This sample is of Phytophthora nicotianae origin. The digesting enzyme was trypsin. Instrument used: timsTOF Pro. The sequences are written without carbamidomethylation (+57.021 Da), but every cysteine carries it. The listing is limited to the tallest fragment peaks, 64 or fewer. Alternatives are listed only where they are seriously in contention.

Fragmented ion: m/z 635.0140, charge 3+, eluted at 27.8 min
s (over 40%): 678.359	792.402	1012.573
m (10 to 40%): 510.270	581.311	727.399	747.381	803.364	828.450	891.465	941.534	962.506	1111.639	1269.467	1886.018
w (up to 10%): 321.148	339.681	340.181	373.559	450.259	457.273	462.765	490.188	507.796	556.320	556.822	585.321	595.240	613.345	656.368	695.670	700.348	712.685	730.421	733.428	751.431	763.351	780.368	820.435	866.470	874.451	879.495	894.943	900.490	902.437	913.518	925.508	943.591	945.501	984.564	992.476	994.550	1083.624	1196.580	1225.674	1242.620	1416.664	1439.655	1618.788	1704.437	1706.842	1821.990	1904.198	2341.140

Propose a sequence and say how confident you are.
IKVEDAATLAVNPATAYR (confidence 99%)

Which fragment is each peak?
y6²⁺ 339.68
y4 510.27
b11²⁺ 556.32
y5 581.31
b5 585.32
b12²⁺ 613.35
b6 656.37
y6 678.36
b7 727.40
y7 792.40
b8 828.45
y8-NH3 874.45
y8 891.47
b9 941.53
y9 962.51
b10-H2O 994.55
b10 1012.57
b11 1111.64
b12 1225.67

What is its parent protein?
enoyl-[acyl-carrier-protein] reductase (AM588_10000962, A0A0W8CNK2), residues 133 to 150; the same sequence is also encoded elsewhere (other genes: 2).